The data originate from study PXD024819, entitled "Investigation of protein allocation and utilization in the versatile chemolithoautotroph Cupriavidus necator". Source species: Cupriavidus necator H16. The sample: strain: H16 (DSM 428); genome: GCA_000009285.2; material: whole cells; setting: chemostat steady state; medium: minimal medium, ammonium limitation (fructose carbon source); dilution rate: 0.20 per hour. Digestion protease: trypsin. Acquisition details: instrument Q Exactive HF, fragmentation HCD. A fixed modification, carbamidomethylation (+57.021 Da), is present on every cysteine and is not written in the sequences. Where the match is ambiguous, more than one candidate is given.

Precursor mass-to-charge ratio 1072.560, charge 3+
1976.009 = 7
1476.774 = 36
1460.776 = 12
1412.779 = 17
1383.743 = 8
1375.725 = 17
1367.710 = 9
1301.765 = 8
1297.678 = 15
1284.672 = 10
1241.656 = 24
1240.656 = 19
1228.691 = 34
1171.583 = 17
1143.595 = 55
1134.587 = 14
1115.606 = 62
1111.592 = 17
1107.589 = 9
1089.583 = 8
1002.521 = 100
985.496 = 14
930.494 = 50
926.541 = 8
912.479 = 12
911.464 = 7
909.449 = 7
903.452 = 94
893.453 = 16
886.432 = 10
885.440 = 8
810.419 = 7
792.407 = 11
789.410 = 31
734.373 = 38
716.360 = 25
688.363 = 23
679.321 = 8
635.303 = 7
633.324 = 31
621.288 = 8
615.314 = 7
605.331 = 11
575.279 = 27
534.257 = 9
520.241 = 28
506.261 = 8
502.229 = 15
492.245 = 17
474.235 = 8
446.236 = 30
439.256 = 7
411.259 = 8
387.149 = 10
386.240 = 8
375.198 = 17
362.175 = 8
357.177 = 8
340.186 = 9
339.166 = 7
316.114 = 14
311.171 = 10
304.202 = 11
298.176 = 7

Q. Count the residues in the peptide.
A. 31 residues in total.

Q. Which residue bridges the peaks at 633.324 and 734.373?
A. The gap is 101.049, which matches threonine (T), residue mass 101.048.

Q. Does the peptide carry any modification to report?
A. Reportable modification: yes; oxidation on M20.

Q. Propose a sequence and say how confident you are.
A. EVAGYITPVPGGVGPMTITM[Oxidation]LLVNTLEAAER - almost certain

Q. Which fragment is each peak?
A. y3 at 375.198, y4 at 446.236, y5 at 575.279, y6 at 688.363, y7 at 789.410, y8 at 903.452, y9 at 1002.521, y10 at 1115.606, y11 at 1228.691, y12 at 1375.725, y13 at 1476.774, y18 at 1976.009, y22 2+ at 1143.595, y24 2+ at 1241.656, b4 at 357.177, b5 at 520.241, b6 at 633.324, b7 at 734.373, b9 at 930.494, b13 at 1240.656, b14 at 1297.678, y8-H2O at 885.440, y8-NH3 at 886.432, y9-NH3 at 985.496, y13-CH4SO at 1412.779, y22-CH4SO 2+ at 1111.592, y22-H2O 2+ at 1134.587, b4-H2O at 339.166, b5-H2O at 502.229, b6-H2O at 615.314, b7-H2O at 716.360, b9-H2O at 912.479, a5 at 492.245, a6 at 605.331, int. TPV at 298.176, int. VPGG at 311.171, int. ITM[Oxidation] at 362.175, int. ITPV at 411.259

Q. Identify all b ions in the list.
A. b4, b5, b6, b7, b9, b13 and b14.

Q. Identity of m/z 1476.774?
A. The peak at m/z 1476.774 belongs to y13, i.e. the last 13 residues (TMLLVNTLEAAER), charge 1+.